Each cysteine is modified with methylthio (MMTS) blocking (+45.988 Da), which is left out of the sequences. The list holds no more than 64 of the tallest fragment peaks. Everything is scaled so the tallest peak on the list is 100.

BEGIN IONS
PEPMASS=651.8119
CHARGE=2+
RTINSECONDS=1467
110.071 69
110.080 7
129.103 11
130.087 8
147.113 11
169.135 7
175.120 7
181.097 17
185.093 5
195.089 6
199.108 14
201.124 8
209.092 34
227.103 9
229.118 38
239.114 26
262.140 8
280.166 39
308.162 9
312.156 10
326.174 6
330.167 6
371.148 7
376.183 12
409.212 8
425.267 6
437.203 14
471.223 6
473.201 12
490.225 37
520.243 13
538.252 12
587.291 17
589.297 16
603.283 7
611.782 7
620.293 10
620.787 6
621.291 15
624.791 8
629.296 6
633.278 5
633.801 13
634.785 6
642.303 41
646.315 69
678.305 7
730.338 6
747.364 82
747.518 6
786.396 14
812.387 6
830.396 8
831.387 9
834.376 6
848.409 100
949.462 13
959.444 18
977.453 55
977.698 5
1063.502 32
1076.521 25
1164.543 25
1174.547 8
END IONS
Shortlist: {"EPVETTGVNNDK": "99%"}
Backbone bonds with an ion: 11 of 11
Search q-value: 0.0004
Source protein: Anamorsin (Ciapin1, Q5XID1)
Position in protein: 97-108
Peak annotations: 147.113 y1, 262.140 y2, 376.183 y3, 490.225 y4, 589.297 y5, 646.315 y6, 747.364 y7, 848.409 y8, 977.453 y9, 1076.521 y10, 587.291 y11(2+), 227.103 b2, 326.174 b3, 129.103 y1-H2O, 130.087 y1-NH3, 473.201 y4-NH3, 629.296 y6-NH3, 730.338 y7-NH3, 830.396 y8-H2O, 831.387 y8-NH3, 959.444 y9-H2O, 209.092 b2-H2O, 308.162 b3-H2O, 437.203 b4-H2O, 538.252 b5-H2O, 199.108 a2, 201.124 internal-VE-CO, 229.118 internal-VE, 312.156 internal-VET-H2O, 330.167 internal-VET

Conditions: Sample from Rattus norvegicus. Recorded for this sample: strain: BXH6 recombinant inbred; material: liver; genotype: Tuft1 nonsense mutant. Proteolytic enzyme: trypsin. Fragmentation: HCD; instrument: Orbitrap Exploris 480.